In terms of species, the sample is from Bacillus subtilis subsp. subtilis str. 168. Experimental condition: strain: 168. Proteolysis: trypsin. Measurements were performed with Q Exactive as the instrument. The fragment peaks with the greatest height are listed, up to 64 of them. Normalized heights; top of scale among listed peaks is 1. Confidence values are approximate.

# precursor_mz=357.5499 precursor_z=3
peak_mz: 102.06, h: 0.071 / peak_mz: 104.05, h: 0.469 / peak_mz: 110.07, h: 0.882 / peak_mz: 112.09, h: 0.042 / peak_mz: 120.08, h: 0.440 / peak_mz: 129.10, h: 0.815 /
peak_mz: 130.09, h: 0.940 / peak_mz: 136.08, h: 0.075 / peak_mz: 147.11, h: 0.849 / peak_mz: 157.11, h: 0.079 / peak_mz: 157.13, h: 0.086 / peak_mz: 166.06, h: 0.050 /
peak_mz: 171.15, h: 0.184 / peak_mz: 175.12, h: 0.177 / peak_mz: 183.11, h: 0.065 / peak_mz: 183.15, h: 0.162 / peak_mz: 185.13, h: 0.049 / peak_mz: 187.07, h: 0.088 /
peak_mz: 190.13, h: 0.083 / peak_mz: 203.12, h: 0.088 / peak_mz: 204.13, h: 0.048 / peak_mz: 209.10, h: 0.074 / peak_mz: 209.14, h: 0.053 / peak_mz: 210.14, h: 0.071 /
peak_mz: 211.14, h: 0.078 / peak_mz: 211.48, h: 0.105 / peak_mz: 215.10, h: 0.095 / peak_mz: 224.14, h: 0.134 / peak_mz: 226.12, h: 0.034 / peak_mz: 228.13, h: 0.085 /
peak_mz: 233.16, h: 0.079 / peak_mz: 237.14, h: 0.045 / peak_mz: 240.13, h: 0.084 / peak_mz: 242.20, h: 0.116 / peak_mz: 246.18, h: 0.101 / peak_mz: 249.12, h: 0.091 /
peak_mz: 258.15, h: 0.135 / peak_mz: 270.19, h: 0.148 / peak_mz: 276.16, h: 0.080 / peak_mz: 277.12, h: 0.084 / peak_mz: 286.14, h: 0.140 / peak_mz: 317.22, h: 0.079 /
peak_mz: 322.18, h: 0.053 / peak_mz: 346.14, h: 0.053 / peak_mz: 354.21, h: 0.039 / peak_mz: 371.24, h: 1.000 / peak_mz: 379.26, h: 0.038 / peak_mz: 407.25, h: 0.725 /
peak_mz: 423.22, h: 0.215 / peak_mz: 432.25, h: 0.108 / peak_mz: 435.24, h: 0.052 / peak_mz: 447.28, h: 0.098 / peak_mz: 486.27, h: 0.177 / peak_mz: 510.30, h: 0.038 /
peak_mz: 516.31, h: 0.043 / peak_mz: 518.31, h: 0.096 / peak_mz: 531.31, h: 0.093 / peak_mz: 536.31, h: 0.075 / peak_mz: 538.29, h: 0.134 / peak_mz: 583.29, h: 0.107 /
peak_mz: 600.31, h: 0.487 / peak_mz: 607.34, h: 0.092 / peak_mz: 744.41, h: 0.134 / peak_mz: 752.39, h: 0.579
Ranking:
1. KVVHAIFEK [almost certain, 99%]
Mods: none
Formula: C51H83N13O12
Precursor mass error: -0.5 ppm
Share of listed intensity explained: 42%
Backbone bonds with an ion: 6 of 8
Protein: Uncharacterized protein YbxB (ybxB, P37872)
Location: 141-149
Neutral mass: 1069.628 Da
Fragment matches:
102.06 → imm E
110.07 → imm H
120.08 → imm F
129.10 → y1-H2O
130.09 → y1-NH3
147.11 → y1
211.14 → b2-NH3
224.14 → b4-NH3²⁺
258.15 → y2-H2O
276.16 → y2
423.22 → y3
447.28 → b4-NH3
518.31 → b5-NH3
536.31 → y4
607.34 → y5
744.41 → y6